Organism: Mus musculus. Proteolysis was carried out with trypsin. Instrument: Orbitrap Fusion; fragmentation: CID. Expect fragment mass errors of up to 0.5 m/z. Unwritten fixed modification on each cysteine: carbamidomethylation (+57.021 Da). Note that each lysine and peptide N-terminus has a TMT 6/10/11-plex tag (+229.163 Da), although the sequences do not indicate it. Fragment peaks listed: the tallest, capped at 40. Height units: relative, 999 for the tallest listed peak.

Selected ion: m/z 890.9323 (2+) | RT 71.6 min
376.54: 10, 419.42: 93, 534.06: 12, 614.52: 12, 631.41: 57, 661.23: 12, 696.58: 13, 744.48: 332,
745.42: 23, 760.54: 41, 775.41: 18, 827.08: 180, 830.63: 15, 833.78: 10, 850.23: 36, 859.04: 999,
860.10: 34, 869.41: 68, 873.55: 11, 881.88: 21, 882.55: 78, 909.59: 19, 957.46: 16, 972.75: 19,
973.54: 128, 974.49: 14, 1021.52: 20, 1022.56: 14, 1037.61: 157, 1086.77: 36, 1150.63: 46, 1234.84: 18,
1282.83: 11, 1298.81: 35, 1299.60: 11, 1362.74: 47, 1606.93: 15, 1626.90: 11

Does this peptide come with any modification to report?
Yes, it has oxidation on M2 and oxidation on M6.

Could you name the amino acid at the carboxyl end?
R, arginine.

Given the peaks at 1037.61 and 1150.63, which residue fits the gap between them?
Gap of 113.02 observed, consistent with residue mass 113.08 for leucine or isoleucine (L/I).

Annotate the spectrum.
y3 (419.42), y5 (631.41), y6 (744.48), y6+i (745.42), prec-H2O^2 (881.88), b7 (1037.61), b8 (1150.63), b10 (1362.74)

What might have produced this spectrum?
GM[Oxidation]QVNM[Oxidation]DIPDMLR
Estimated probability: 0.99
Other contenders: none